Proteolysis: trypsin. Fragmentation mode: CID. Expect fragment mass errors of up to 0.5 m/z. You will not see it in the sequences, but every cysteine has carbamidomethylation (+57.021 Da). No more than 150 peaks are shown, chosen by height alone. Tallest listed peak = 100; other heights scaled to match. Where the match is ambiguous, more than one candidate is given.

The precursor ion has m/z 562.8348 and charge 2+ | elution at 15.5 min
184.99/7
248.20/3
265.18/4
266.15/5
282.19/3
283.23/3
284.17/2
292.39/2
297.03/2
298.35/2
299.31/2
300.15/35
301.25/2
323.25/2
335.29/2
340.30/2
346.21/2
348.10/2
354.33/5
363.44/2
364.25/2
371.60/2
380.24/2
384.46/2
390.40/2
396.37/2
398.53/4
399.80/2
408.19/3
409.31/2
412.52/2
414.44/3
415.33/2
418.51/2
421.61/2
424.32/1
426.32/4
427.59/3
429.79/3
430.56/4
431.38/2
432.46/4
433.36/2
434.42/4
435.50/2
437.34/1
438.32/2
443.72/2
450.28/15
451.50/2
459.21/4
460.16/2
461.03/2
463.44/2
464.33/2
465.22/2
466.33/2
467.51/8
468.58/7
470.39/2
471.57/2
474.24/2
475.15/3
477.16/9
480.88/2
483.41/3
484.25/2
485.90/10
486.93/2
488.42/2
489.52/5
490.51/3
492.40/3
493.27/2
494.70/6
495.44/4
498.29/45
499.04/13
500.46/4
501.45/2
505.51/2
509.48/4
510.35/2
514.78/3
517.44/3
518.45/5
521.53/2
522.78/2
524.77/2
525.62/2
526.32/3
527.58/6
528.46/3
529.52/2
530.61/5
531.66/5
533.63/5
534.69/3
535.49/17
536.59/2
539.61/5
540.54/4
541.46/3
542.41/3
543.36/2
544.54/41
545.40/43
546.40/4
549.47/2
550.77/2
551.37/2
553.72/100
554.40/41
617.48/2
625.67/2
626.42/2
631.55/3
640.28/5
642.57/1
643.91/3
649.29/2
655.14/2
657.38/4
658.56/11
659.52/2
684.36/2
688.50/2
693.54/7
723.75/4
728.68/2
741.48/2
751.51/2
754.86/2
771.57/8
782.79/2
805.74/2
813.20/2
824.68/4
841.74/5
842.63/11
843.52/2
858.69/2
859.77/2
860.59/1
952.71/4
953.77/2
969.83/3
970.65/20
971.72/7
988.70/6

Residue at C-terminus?
Lysine, i.e. K.

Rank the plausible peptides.
* EK[Label:13C(6)15N(2)]R[Label:13C(6)15N(4)]PEIAQK[Label:13C(6)15N(2)]	99%

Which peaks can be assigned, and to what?
| m/z | ion |
|---|---|
| 354.33 | y3 +AQK[Label:13C(6)15N(2)] |
| 467.51 | y4 +I |
| 693.54 | y6 +PE |
| 498.29 | y8++ +K[Label:13C(6)15N(2)]R[Label:13C(6)15N(4)] |
| 432.46 | b3 +EK[Label:13C(6)15N(2)]R[Label:13C(6)15N(4)] |
| 658.56 | b5 +PE |
| 771.57 | b6 +I |
| 842.63 | b7 +A |
| 970.65 | b8 +Q |
| 485.90 | b8++ |
| 248.20 | b2-H2O |
| 414.44 | b3-H2O |
| 824.68 | b7-H2O |
| 952.71 | b8-H2O |
| 553.72 | precursor-H2O++ |
| 433.36 | b3 iso1 |
| 659.52 | b5 iso1 |
| 843.52 | b7 iso1 |
| 953.77 | b8-H2O iso1 |
| 971.72 | b8 iso1 |

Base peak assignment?
Peak m/z 553.72 -> precursor-H2O++: the whole peptide after loss of water.

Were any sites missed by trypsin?
It has none.